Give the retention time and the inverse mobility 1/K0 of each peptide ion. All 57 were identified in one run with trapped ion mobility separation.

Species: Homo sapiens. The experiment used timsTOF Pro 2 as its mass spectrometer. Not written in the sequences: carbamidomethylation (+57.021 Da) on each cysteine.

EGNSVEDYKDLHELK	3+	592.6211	45.6	0.867
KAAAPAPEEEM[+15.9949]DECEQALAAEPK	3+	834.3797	50.1	1.045
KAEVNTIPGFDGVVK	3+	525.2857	62.2	0.874
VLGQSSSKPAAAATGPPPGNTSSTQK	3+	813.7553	35.0	1.006
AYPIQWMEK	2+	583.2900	65.8	0.925
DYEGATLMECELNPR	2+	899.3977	72.3	1.127
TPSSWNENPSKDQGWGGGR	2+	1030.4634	45.0	1.175
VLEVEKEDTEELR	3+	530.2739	48.6	0.869
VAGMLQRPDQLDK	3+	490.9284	47.5	0.767
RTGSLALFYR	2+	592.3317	55.4	0.947
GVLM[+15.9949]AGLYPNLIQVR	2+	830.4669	84.5	1.102
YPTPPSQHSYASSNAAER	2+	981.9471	36.7	1.152
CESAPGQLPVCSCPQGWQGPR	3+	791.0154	64.0	0.922
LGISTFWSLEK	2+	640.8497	85.9	0.954
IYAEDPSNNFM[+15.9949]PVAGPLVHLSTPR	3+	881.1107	78.0	1.017
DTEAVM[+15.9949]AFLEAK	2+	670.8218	71.3	0.978
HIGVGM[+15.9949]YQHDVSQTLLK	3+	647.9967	56.2	0.930
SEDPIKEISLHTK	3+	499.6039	50.7	0.818
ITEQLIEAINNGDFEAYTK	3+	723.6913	86.0	0.905
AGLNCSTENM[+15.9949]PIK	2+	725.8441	37.6	1.012
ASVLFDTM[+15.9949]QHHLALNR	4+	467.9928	56.3	0.839
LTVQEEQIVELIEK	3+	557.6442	87.8	0.854
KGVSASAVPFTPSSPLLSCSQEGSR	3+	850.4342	69.5	1.017
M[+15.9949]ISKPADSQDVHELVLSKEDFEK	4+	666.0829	57.0	0.960
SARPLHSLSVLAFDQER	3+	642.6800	61.4	0.980
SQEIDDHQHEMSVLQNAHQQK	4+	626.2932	39.2	0.938
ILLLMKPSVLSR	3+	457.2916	73.0	0.835
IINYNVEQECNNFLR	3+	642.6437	70.0	0.918
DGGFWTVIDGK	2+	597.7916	81.3	0.905
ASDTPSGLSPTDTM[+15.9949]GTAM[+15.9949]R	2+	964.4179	43.3	1.141
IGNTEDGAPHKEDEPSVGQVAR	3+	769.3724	37.3	0.956
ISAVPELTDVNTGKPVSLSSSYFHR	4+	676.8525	74.3	0.972
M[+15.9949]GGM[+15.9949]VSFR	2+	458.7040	39.6	0.793
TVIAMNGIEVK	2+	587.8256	62.0	0.937
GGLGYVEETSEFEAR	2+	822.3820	64.4	1.119
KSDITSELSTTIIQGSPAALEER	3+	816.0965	78.7	0.958
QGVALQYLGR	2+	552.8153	58.6	0.907
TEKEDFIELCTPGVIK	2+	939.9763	70.7	1.159
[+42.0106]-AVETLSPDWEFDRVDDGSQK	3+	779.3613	84.1	0.990
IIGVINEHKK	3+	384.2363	29.2	0.724
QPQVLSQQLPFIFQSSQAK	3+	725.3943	87.6	0.993
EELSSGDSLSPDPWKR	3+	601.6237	57.7	0.875
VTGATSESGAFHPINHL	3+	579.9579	54.9	0.917
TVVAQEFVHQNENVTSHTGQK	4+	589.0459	44.9	0.909
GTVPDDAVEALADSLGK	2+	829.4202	86.7	1.092
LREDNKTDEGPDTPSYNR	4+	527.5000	29.9	0.860
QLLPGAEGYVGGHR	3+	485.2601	52.6	0.853
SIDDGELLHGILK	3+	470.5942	74.4	0.832
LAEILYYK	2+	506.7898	61.7	0.867
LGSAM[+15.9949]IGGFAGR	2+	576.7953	53.0	0.912
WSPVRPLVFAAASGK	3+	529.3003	70.2	0.816
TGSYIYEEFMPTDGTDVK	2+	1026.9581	80.0	1.219
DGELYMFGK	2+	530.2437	66.5	0.851
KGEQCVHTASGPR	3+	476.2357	35.2	0.859
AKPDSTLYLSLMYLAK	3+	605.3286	86.7	0.911
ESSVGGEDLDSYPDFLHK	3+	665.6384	69.3	0.935
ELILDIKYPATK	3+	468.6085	68.3	0.863